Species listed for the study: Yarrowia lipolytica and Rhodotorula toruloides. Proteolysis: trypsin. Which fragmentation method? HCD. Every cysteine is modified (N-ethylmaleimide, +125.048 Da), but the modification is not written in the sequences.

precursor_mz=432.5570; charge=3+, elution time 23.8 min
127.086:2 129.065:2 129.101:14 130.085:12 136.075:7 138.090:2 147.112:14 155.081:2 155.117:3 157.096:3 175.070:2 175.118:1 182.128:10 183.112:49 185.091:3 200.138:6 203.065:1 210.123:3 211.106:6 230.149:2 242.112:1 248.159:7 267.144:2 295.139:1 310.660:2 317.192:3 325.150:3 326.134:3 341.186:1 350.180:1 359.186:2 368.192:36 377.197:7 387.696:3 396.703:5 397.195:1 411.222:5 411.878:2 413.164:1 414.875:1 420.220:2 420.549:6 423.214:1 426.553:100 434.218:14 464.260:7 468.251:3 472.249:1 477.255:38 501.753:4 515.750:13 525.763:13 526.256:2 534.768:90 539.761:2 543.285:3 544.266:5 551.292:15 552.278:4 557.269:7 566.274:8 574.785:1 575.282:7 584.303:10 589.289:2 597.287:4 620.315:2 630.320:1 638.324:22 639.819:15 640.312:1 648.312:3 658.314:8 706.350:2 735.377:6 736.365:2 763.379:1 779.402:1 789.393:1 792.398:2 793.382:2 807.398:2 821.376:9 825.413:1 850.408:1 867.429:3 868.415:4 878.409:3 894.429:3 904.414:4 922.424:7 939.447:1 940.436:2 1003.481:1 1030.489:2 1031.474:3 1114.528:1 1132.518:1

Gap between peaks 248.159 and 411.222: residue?
The two peaks differ by 163.063; this matches tyrosine (Y), residue mass 163.063.

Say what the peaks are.
147.112: y1 +K
248.159: y2 +T
411.222: y3 +Y
597.287: y5 +GE
377.197: y6²⁺ +R
477.255: y8²⁺ +SL
534.768: y9²⁺ +D
584.303: y10²⁺ +V
575.282: b10²⁺
129.101: y1-H2O
130.085: y1-NH3
230.149: y2-H2O
735.377: y6-H2O
736.365: y6-NH3
368.192: y6-H2O²⁺
468.251: y8-H2O²⁺
525.763: y9-H2O²⁺
210.123: b2-H2O
211.106: b2-NH3
325.150: b3-H2O
326.134: b3-NH3
413.164: b4-NH3
341.186: b6-H2O²⁺
867.429: b8-H2O
868.415: b8-NH3
434.218: b8-H2O²⁺
1030.489: b9-H2O
1031.474: b9-NH3
515.750: b9-H2O²⁺
1132.518: b10-NH3
566.274: b10-H2O²⁺
200.138: a2
426.553: precursor-H2O³⁺
175.070: int DS-CO
203.065: int DS
472.249: int DSLR
136.075: Y immonium

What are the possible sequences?
QVDSLRGEYTK
Probability: 0.99